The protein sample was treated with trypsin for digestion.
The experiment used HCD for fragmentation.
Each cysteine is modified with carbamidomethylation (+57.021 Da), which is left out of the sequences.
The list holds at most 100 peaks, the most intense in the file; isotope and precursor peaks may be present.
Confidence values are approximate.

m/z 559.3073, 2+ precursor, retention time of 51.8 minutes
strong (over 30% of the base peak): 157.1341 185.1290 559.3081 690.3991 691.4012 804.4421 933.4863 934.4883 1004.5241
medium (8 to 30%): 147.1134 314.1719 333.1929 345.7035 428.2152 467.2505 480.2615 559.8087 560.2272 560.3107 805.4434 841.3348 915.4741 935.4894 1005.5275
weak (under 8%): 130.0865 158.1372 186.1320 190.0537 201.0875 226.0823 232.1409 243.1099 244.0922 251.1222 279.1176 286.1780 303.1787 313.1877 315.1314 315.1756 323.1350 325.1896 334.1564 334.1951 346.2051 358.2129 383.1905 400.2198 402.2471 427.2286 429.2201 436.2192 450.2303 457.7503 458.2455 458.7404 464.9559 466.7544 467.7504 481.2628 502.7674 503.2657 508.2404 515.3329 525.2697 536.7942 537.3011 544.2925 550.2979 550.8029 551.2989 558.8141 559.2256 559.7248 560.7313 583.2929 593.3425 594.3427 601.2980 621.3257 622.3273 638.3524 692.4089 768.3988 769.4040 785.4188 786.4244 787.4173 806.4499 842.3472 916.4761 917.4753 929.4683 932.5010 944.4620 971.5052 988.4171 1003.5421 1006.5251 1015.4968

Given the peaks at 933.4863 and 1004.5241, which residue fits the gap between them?
They sit 71.0378 apart, and that matches alanine (A) (residue mass 71.0371).

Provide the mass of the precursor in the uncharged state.
1116.600 Da; that is (m/z − 1.00728) times 2.

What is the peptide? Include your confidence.
LAQ[Deamidated]NPLFWK, probability 0.99

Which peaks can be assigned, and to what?
933.4863 is y7, 185.1290 is b2, 690.3991 is y5, 157.1341 is a2, 934.4883 is y7 isotope, 1004.5241 is y8, 804.4421 is y6, 559.3081 is p²⁺, 691.4012 is y5 isotope, 480.2615 is y3, 805.4434 is y6 isotope, 333.1929 is y2, 1005.5275 is y8 isotope, 559.8087 is p²⁺ isotope, 935.4894 is y7 2nd isotope, 314.1719 is b3, 428.2152 is b4, 147.1134 is y1, 560.3107 is p²⁺ 2nd isotope, 467.2505 is y7²⁺, 345.7035 is y5²⁺, 692.4089 is y5 2nd isotope, 806.4499 is y6 2nd isotope, 1006.5251 is y8 2nd isotope, 186.1320 is b2 isotope, 481.2628 is y3 isotope, 244.0922 is int Q[Deamidated]N, 593.3425 is y4, 502.7674 is y8²⁺, 201.0875 is int AQ[Deamidated], 621.3257 is b6-NH3, 334.1951 is y2 isotope, 785.4188 is b7, 158.1372 is a2 isotope, 768.3988 is b7-NH3, 786.4244 is b7 isotope, 346.2051 is y5²⁺ isotope, 467.7504 is y7²⁺ isotope, 503.2657 is y8²⁺ isotope, 315.1314 is int AQ[Deamidated]N, 971.5052 is b8, 525.2697 is b5, 787.4173 is y6-NH3, 508.2404 is b5-NH3, 550.2979 is p-H2O²⁺, 130.0865 is y1-NH3, 544.2925 is int PLFW, 638.3524 is b6, 325.1896 is int NPL, 400.2198 is a4, 334.1564 is int FW, 358.2129 is int PLF, 315.1756 is b3 isotope, 622.3273 is b6-NH3 isotope, 769.4040 is b7-NH3 isotope, 429.2201 is b4 isotope, 594.3427 is y4 isotope, 286.1780 is a3

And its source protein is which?
Protein Hikeshi (HIKESHI, Q53FT3), residues 188 to 196.

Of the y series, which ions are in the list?
y1, y2, y3, y4, y5, y6, y7 and y8.

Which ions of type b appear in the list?
b2, b3, b4, b5, b6, b7 and b8.

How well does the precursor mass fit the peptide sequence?
Calculated m/z: 559.3057; error: +2.9 ppm.